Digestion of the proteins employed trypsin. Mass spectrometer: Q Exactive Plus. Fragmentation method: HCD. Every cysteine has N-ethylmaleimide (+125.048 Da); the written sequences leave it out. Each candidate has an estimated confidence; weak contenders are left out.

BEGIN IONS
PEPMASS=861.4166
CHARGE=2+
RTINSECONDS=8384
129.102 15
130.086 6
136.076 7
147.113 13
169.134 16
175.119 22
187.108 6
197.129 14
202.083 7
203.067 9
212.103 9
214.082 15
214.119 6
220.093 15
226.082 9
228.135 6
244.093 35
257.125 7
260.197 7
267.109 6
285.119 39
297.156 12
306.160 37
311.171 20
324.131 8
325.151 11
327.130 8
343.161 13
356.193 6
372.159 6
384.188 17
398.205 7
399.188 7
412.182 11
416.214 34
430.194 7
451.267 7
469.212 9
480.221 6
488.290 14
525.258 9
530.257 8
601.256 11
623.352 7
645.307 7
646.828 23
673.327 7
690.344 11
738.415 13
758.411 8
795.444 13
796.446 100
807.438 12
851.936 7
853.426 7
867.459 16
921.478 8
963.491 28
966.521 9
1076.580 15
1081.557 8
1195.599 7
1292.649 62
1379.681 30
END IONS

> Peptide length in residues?
The peptide is 15 residues long.

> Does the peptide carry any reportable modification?
No, nothing to report.

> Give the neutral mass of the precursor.
1720.819 Da, from (m/z − 1.00728) × 2.

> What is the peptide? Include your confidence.
#1 ENVSPNDVESSILYR: 0.99

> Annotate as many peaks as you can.
175.119 -> y1; 451.267 -> y3; 738.415 -> y6; 867.459 -> y7; 966.521 -> y8; 1081.557 -> y9; 1195.599 -> y10; 1292.649 -> y11; 646.828 -> y11++; 1379.681 -> y12; 690.344 -> y12++; 244.093 -> b2; 343.161 -> b3; 430.194 -> b4; 226.082 -> b2-H2O; 325.151 -> b3-H2O; 412.182 -> b4-H2O; 327.130 -> int PND; 398.205 -> int NVSP; 136.076 -> immonium Y

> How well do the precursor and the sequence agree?
Compared with the calculated m/z (861.4207), the error amounts to -4.7 ppm.

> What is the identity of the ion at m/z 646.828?
The m/z 646.828 peak is y11++, meaning the last 11 residues (PNDVESSILYR), charge 2+.